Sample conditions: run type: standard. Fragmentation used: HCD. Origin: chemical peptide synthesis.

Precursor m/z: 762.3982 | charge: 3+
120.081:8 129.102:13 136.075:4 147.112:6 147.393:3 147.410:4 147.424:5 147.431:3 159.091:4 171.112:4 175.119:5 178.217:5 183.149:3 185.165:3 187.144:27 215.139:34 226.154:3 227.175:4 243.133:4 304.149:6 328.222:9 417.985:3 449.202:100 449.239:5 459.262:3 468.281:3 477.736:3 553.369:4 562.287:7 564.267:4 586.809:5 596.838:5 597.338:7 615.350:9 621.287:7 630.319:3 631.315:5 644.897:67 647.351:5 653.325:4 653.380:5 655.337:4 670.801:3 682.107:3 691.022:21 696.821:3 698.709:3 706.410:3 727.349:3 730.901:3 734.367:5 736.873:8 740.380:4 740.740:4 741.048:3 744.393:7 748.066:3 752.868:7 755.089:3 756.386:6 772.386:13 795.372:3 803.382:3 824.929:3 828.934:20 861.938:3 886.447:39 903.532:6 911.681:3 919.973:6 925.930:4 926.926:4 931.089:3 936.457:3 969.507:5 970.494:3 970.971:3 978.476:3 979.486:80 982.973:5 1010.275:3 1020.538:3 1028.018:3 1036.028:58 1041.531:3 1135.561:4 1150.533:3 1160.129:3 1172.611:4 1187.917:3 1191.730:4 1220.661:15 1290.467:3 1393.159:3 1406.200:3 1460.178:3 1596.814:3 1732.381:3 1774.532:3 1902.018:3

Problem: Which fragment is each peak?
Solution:
979.486 → y15++
1036.028 → y16++
886.447 → y14++
215.139 → b2+
187.144 → a2+
691.022 → y16+++
828.934 → y13++
772.386 → y12++
328.222 → b3+
736.873 → y11++
175.119 → y1+
586.809 → y9++
655.337 → y10++
136.075 → imm(Y)
653.325 → y15+++
1172.611 → y9+
159.091 → imm(W)
803.382 → y6+
970.971 → y15-NH3++

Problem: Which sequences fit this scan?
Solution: TLLWDLAYHQLKANEWQR, 99%